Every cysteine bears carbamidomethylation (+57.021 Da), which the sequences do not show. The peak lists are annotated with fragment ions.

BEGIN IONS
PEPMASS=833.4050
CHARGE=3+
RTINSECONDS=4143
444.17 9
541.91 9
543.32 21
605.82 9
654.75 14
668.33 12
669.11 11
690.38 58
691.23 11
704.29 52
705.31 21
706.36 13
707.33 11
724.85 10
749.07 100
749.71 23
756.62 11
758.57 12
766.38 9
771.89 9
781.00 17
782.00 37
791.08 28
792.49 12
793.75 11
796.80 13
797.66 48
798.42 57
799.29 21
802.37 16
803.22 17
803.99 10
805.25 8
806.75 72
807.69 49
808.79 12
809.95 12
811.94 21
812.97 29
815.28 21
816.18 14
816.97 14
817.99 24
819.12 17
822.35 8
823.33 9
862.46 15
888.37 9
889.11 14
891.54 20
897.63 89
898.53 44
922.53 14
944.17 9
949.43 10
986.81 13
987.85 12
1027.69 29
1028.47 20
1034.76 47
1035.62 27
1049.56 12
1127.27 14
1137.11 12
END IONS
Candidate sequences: no peptide assigned

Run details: Protein digestion was performed with trypsin. MS/MS fragmentation: CID. The fragment scans are low resolution (about ±0.5 m/z).